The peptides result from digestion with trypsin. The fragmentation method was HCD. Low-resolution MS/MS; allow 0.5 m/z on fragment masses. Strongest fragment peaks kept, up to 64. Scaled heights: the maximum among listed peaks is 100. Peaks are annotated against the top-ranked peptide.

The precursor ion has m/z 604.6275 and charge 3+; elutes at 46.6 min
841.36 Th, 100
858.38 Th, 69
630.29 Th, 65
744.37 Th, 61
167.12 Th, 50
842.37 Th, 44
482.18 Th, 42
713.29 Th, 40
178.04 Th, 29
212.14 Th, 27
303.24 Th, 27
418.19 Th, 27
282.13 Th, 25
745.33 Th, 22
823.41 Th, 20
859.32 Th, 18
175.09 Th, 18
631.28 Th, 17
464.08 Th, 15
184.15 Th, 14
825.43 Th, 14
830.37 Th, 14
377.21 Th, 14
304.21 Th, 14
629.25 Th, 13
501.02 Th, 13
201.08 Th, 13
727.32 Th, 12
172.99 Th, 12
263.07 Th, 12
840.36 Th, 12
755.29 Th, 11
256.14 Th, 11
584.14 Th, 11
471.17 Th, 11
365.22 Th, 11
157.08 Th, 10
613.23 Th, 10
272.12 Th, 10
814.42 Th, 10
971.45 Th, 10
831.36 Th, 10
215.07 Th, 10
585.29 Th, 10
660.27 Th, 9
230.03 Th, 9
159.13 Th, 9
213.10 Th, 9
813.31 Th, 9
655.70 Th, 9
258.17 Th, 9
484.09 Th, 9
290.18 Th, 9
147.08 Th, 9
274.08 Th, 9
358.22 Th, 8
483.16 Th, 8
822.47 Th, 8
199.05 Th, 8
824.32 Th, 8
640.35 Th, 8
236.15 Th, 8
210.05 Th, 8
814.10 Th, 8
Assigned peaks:
y1	147.08
y2	303.24
y3	418.19
y3^2	210.05
y5	630.29
y6	744.37
y7	841.36
b2	282.13
b4	482.18
b5	629.25
b7	858.38
b8	971.45
b11^2	640.35
b13^2	755.29
y5-NH3	613.23
b7-H2O	840.36
a1	167.12
y6-NH3 or b6-NH3	727.32
b4 M+1	483.16
y5 M+1	631.28
y6 M+1	745.33
y7 M+1	842.37
b7 M+1	859.32
Ranking: {"H[+57.0215]STVFDNLPNPDDRK": "40%", "[+57.0215]-HSTVFDNLPNPDDRK": "30%"}
The doubt is over which residue is modified.
Measured neutral mass: 1810.861 Da